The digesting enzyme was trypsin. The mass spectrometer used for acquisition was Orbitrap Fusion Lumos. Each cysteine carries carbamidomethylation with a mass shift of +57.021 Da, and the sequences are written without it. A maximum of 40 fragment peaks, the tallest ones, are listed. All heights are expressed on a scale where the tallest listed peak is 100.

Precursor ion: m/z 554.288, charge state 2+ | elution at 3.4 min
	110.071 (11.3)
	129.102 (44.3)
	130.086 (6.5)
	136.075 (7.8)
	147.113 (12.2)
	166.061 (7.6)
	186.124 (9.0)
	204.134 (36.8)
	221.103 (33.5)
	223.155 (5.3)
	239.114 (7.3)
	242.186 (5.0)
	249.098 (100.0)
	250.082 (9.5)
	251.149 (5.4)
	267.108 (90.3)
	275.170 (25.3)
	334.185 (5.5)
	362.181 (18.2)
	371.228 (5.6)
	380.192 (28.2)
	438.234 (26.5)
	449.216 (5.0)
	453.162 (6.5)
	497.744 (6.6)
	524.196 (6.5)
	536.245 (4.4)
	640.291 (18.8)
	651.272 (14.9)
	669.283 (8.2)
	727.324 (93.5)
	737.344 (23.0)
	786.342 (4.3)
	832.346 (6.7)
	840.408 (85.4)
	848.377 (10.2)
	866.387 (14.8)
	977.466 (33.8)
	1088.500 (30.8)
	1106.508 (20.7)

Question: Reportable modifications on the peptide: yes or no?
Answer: Nope.

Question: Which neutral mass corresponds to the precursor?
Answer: (m/z − 1.00728) × 2 = 1106.561 Da.

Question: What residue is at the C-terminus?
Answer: K, that is, lysine.

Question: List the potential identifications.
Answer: IKEPENYSK
Assignment confidence: 99%

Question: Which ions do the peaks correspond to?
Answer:
m/z 129.102: y1-H2O
m/z 130.086: y1-NH3
m/z 136.075: imm. Y
m/z 147.113: y1
m/z 242.186: b2
m/z 371.228: b3
m/z 497.744: y8(2+)
m/z 640.291: y5
m/z 737.344: y6
m/z 848.377: y7-H2O
m/z 866.387: y7

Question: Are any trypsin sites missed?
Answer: 1 found, after K2.

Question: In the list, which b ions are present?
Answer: b2 and b3.